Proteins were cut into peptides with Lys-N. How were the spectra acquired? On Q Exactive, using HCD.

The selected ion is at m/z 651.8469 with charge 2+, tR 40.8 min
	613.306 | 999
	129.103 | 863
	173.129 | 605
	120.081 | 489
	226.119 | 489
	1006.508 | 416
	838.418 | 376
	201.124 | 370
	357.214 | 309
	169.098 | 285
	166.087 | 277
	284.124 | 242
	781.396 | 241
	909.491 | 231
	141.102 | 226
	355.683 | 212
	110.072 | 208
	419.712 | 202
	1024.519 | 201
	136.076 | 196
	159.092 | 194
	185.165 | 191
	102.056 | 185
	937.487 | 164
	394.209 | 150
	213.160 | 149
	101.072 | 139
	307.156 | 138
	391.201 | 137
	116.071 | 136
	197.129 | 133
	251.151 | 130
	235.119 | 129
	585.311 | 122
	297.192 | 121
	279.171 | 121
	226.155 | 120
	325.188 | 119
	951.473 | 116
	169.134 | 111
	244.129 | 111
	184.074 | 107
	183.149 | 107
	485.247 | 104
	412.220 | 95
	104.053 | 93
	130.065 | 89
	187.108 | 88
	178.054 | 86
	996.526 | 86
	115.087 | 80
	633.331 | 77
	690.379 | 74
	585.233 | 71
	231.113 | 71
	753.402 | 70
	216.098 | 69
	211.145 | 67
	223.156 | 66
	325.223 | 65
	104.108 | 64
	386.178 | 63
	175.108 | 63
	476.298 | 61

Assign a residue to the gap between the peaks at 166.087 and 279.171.
It works out to 113.084, which fits leucine or isoleucine (L/I) (residue mass 113.084).

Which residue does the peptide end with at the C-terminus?
The residue is phenylalanine (F).

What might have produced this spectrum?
{"NRDVQPAGVSIF": "99%"}

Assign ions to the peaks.
immonium Q 101.072
immonium F 120.081
y1 166.087
internal PAG 226.119
internal GVS 244.129
y2 279.171
internal VQP 325.188
b6²⁺ 355.683
internal GVSI 357.214
b3 386.178
b7²⁺ 391.201
internal PAGVS 412.220
b8²⁺ 419.712
b4 485.247
a5 585.311
b5 613.306
y7 690.379
a7 753.402
b7 781.396
b8 838.418
a9 909.491
b9 937.487
a10 996.526
b10-H2O 1006.508
b10 1024.519

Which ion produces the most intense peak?
The ion observed at m/z 613.306 is b5. It represents the first 5 residues (NRDVQ), charge 1+.